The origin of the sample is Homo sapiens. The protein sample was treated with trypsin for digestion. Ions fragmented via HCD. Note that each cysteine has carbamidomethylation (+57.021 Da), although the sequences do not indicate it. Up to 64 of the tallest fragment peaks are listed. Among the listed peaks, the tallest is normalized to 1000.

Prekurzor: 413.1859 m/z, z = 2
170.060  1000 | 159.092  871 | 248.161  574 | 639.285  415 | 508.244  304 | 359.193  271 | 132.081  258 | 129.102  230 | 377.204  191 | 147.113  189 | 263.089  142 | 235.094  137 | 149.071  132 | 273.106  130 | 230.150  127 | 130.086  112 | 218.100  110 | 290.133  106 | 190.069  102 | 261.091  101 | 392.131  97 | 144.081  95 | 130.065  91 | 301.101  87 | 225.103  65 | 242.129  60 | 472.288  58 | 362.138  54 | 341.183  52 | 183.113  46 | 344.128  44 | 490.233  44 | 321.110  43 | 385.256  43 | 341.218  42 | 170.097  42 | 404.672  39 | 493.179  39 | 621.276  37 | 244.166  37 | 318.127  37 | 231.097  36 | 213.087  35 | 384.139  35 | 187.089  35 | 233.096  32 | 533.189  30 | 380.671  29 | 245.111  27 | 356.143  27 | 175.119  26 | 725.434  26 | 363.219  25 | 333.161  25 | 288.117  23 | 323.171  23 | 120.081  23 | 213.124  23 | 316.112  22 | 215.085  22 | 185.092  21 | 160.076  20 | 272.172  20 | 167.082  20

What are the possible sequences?
WMMETK
P(correct): 99%
Could also be: n/a

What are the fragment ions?
147.113: y1+; 248.161: y2+; 377.204: y3+; 508.244: y4+; 639.285: y5+; 318.127: b2+; 129.102: y1-H2O+; 130.086: y1-NH3+; 230.150: y2-H2O+; 359.193: y3-H2O+; 490.233: y4-H2O+; 621.276: y5-H2O+; 290.133: a2+; 404.672: precursor-NH3++; 213.087: int(ET-H2O); 231.097: int(ET); 233.096: int(ME-CO); 235.094: int(MM-CO); 261.091: int(ME); 263.089: int(MM); 344.128: int(MET-H2O); 362.138: int(MET); 392.131: int(MME); 493.179: int(MMET); 159.092: immonium W